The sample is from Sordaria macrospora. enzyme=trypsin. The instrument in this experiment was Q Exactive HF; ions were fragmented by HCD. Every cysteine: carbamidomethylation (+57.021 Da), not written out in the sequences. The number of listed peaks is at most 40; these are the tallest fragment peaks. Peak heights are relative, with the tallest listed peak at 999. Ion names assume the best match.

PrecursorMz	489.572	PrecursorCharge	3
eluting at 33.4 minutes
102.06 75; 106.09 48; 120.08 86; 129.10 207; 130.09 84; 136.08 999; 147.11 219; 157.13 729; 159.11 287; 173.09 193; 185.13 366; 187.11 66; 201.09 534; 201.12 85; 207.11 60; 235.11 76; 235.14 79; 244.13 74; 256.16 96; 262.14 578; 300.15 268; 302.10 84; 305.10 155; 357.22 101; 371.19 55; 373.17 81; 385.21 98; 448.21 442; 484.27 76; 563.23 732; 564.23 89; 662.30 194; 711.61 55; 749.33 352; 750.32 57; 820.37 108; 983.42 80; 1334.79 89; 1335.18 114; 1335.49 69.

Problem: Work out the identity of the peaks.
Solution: 147.11 is y1; 262.14 is y2; 448.21 is y4; 563.23 is y5; 662.30 is y6; 749.33 is y7; 820.37 is y8; 983.42 is y9; 185.13 is b2; 256.16 is b3; 385.21 is b4; 484.27 is b5; 129.10 is y1-H2O; 130.09 is y1-NH3; 244.13 is y2-H2O; 373.17 is y3-H2O; 157.13 is a2; 357.22 is a4; 159.11 is int. SV-CO; 173.09 is int. AE-CO; 187.11 is int. SV; 201.09 is int. AE; 207.11 is int. YA-CO; 235.11 is int. YA; 300.15 is int. AEV; 302.10 is int. DGE; 102.06 is imm(E); 136.08 is imm(Y)

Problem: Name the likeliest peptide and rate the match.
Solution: ALAEVYASVDGEDK
Estimated confidence: very strong